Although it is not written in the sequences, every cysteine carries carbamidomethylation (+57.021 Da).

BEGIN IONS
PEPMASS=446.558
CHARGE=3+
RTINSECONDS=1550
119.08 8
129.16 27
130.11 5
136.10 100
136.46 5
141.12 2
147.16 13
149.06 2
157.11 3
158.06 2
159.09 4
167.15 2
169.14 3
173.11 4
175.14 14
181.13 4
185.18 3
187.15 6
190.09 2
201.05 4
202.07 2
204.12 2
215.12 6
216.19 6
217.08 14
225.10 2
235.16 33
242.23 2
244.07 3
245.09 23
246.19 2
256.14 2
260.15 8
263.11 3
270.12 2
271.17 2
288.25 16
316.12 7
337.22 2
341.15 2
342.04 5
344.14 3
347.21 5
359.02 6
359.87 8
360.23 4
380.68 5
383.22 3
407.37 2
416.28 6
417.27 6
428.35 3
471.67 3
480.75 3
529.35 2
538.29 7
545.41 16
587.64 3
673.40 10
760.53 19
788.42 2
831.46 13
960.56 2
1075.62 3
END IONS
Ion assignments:
immonium Y	136.10
y1-H2O+	157.11
y1+	175.14
a2+	235.16
b2-H2O+	245.09
b2+	263.11
y2-NH3+	271.17
y2+	288.25
y5++	337.22
y6++	380.68
y7++	416.28
y3+	417.27
y8++	480.75
y9++	538.29
y4+	545.41
y5+	673.40
y6+	760.53
y7+	831.46
y8+	960.56
y9+	1075.62
Match: YVDEASKQEIR
Conf.: 99%
Formula: C57H92N16O21 | Calculated mass: 1336.6623 Da | Explained intensity: 58% | Backbone bonds with an ion: 9 of 10 | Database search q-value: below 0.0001 | Neutral mass: 1336.652 Da | Order not fixed by the main ion series: Y1-V2

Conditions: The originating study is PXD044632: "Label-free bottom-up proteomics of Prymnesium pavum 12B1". Taxon: Prymnesium parvum. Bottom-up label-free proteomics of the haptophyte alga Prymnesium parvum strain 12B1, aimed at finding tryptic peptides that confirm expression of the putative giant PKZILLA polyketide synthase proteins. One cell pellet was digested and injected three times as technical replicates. Recorded for this sample: strain: 12B1; material: lyophilized cell pellet; extract: tryptic peptides (urea/SDS lysate). The digesting enzyme was trypsin. Mass spectrometer Orbitrap Fusion, fragmentation HCD. Expect fragment mass errors of up to 0.5 m/z.